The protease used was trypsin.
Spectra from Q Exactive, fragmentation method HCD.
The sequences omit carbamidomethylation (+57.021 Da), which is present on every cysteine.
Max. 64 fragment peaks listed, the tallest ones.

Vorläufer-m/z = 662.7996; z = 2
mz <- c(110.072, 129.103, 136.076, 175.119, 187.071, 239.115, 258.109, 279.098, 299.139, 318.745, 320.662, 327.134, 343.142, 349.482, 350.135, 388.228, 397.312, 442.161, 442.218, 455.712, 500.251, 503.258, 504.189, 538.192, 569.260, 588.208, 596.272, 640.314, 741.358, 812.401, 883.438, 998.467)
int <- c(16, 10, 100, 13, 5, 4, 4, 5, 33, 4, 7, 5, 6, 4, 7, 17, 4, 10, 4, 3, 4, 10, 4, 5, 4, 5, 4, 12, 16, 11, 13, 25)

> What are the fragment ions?
- H immonium, 110.072
- Y immonium, 136.076
- y1, 175.119
- internal DA, 187.071
- internal TH, 239.115
- internal DAA, 258.109
- internal YD, 279.098
- a2, 299.139
- y5^2, 320.662
- b2, 327.134
- internal YDA, 350.135
- y3, 388.228
- b3, 442.161
- y8^2, 442.218
- y4, 503.258
- y5, 640.314
- y6, 741.358
- y7, 812.401
- y8, 883.438
- y9, 998.467

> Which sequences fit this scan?
YYDAATHDVNR (0.99)